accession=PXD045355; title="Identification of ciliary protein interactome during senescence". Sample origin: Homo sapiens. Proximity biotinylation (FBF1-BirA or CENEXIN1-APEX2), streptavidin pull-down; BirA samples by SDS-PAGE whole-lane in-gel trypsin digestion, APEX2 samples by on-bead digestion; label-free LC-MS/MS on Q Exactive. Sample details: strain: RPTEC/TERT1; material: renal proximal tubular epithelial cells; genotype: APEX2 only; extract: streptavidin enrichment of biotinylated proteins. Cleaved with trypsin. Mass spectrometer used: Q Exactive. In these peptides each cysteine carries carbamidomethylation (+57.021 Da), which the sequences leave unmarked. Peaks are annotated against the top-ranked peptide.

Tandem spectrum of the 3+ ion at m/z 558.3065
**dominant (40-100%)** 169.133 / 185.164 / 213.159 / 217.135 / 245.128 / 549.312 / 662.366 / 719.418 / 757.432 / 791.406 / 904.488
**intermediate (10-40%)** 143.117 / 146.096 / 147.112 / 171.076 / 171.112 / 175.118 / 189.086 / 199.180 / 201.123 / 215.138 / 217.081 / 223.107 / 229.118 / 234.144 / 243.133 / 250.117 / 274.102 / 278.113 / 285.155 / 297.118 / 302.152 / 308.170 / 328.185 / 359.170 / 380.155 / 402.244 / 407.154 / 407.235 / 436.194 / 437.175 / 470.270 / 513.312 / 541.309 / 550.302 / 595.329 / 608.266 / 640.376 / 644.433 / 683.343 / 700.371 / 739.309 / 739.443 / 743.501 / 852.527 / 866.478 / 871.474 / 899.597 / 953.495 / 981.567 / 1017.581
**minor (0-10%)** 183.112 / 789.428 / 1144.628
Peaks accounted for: y1 147.112, y2 234.144, y4 470.270, y5 541.309, y6 640.376, y7 739.443, y8 852.527, y9 981.567, y10 1144.628, b2 245.128, b3 302.152, a2 217.135, internal GIN 285.155, internal VAH 308.170, internal NYE 407.154, internal VVAH 407.235
Hits: {"IMGINYEIVVAHVSK": 0.99}
PTMs: none; Molecular formula: C76H125N19O21S; Theoretical neutral mass: 1671.9018 Da; Error: -2.5 ppm; Matched intensity: 26%; Taxon: Homo sapiens; Precursor neutral mass: 1671.898 Da; Order taken from the database: I1-M2, I4-N5, H12-V13
Likely co-fragmented peptide: VLIEILCTR, 2+, precursor 558.83. Ions: y1 175.118, b2 213.159, y3 436.194, y5 662.366, y6 791.406, y7 904.488